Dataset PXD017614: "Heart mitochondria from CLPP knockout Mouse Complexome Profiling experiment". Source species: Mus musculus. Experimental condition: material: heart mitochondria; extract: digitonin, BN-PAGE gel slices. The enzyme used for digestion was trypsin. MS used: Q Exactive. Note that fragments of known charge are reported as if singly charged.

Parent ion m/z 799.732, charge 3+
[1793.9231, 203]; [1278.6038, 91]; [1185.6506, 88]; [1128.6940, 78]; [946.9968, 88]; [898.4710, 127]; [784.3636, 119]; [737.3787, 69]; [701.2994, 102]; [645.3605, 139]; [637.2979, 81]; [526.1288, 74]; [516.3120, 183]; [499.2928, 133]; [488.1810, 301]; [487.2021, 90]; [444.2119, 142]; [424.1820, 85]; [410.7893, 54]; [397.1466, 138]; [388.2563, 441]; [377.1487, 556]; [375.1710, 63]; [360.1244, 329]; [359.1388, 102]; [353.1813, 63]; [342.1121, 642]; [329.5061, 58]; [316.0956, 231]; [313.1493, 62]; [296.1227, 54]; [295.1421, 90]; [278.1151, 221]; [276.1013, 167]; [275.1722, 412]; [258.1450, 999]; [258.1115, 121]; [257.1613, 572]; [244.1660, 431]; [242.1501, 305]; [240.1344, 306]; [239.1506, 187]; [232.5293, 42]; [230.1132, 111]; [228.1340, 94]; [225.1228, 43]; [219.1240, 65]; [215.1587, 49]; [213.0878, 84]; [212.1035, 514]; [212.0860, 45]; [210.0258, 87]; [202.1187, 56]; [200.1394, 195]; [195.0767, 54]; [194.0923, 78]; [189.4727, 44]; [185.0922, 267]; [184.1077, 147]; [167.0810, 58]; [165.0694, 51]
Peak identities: int. QV-CO 200.14; a2 202.12; b2-H2O 212.10; b2-NH3 213.09; int. QV 228.13; b2 230.11; int. QL 242.15; y2-H2O 257.16; int. EQ 258.11; y2-NH3 258.15; y2 275.17; int. M[+15.9949]Q 276.10; b3-CH4SO 313.15; b3-H2O 359.14; b3-NH3 360.12; int. M[+15.9949]QV 375.17; b3 377.15; y3 388.26; b4-H2O 487.20; b4-NH3 488.18; y4-NH3 499.29; y4 516.31; y5 645.36; b6-H2O 701.30; y16++ 947.00; y10 1185.65; y15 1793.92
Top candidate: QTM[+15.9949]QVDEHARPQTTLEQLQK
Certainty: 0.90
Matched intensity: 60%
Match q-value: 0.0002
Source protein: 3-ketoacyl-CoA thiolase, mitochondrial (Acaa2, Q8BWT1)
Taxon: Mus musculus
Residues the ladder does not order: Q1-T2, D6-R10, P11-L15, Q19-K20